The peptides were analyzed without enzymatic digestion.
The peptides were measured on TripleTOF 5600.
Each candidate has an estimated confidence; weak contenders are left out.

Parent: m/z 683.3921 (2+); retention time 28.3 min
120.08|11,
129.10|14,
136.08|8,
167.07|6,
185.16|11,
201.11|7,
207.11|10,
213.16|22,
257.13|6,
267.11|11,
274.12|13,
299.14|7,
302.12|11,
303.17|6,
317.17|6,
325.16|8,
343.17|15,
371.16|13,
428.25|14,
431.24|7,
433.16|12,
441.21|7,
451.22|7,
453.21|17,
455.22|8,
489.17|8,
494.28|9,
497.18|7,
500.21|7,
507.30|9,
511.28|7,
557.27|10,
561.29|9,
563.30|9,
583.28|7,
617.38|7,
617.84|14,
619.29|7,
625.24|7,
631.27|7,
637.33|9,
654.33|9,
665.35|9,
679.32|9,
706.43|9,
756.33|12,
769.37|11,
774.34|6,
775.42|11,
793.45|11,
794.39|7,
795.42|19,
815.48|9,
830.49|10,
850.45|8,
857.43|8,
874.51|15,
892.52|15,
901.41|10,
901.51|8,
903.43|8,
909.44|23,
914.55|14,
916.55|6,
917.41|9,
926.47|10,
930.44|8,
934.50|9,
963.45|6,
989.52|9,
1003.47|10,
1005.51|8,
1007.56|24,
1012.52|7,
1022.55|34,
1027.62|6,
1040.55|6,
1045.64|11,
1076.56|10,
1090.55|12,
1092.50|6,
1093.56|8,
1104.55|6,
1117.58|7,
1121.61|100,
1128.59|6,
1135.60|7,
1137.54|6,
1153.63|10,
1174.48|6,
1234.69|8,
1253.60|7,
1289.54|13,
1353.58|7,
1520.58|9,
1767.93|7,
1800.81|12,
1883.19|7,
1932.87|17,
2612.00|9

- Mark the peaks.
  185.16 -> a2 | 213.16 -> b2 | 343.17 -> int(DNL) | 561.29 -> b11^2+ | 617.38 -> b6-H2O | 617.84 -> b12^2+ | 706.43 -> b7 | 775.42 -> b8-H2O | 793.45 -> b8 | 850.45 -> y8-H2O | 874.51 -> b9-H2O | 892.52 -> b9 | 989.52 -> b10-H2O | 1007.56 -> b10 | 1022.55 -> y10-H2O | 1040.55 -> y10 | 1104.55 -> b11-NH3 | 1121.61 -> b11 | 1135.60 -> y11-H2O | 1153.63 -> y11 | 1234.69 -> b12

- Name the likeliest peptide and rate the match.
  VILATHASVDNLL
Probability correct: 0.99

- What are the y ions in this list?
  y10 and y11.

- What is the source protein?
  Beta-1,4-glucuronyltransferase 1 (B4GAT1, O43505), residues 95 to 107.